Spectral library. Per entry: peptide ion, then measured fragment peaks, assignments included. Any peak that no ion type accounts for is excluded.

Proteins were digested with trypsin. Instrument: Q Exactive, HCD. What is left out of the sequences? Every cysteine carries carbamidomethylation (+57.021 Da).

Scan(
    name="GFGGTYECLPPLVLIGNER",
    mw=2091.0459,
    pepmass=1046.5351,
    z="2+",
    peakList={175.119: (25, "y1"), 177.102: (7, "a2"), 216.098: (6, "internal GGT"), 262.118: (8, "b3"), 407.265: (11, "internal PPLV"), 453.144: (7, "internal YEC"), 475.226: (19, "y4"), 520.350: (7, "internal PPLVL"), 554.330: (9, "y10^2"), 565.243: (6, "b6-H2O"), 588.312: (7, "y5"), 701.396: (16, "y6"), 1010.598: (9, "y9"), 1107.653: (100, "y10"), 1220.737: (12, "y11"), 1380.772: (12, "y12"), 1509.812: (7, "y13")}
)
How sure: high

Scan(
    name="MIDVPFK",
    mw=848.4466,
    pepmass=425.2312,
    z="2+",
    peakList={70.066: (31, "Imm-P"), 72.081: (46, "Imm-V"), 84.081: (14, "Imm-K-NH3"), 86.097: (64, "Imm-L/I"), 88.040: (1, "Imm-D"), 104.053: (100, "Imm-M"), 120.081: (22, "Imm-F"), 129.102: (21, "y1-H2O"), 130.086: (12, "y1-NH3"), 147.113: (25, "y1"), 169.133: (8, "internal VP-CO"), 187.108: (4, "internal DV-CO"), 197.129: (7, "internal VP"), 201.123: (4, "internal ID-CO"), 215.103: (1, "internal DV"), 217.137: (98, "a2"), 229.119: (3, "internal ID"), 245.129: (14, "b2"), 294.181: (12, "y2"), 312.156: (3, "internal DVP"), 328.186: (2, "internal IDV"), 360.159: (4, "b3"), 373.223: (3, "y3-H2O"), 391.234: (49, "y3"), 490.301: (7, "y4"), 605.329: (4, "y5"), 718.408: (1, "y6")}
)
How sure: high